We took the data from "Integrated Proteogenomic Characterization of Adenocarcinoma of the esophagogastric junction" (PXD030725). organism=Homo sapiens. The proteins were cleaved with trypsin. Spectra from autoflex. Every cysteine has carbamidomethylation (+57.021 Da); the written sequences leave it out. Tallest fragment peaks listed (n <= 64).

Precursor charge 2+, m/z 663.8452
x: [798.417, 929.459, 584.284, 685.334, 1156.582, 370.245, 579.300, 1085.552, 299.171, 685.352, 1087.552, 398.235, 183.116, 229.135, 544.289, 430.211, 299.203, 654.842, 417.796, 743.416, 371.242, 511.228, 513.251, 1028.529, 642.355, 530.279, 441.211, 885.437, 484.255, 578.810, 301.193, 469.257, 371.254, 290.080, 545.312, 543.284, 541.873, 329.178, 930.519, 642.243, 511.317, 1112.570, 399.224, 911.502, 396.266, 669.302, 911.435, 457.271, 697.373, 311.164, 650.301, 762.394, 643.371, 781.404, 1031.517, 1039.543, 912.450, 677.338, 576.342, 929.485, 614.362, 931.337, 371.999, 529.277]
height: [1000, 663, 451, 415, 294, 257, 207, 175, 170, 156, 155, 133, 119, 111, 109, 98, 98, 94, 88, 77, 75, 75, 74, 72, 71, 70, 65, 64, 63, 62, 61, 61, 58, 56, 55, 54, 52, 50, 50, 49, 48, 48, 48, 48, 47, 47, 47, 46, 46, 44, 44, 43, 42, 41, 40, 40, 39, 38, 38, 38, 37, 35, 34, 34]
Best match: AVAGVMITASHNR - 99%
Mods: none; Formula: C55H95N19O17S; Precursor mass error: -8.7 ppm; Matched intensity: 58%; Bond coverage: 8 of 12; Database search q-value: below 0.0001; From protein: Glucose 1,6-bisphosphate synthase (PGM2L1, Q6PCE3); Residues: 166-178; Taxon: Homo sapiens; Precursor neutral mass: 1325.676 Da; Residues whose order the peaks leave open: A1-V2, S10-R13
What each peak is: 513.25: y4; 584.28: y5; 685.33: y6; 798.42: y7; 929.46: y8; 1028.53: y9; 1085.55: y10; 543.28: y10²⁺; 1156.58: y11; 299.17: b4; 398.24: b5; 529.28: b6; 642.36: b7; 743.42: b8; 781.40: y7-NH3; 911.44: y8-H2O; 370.25: a5; 654.84: precursor-H2O²⁺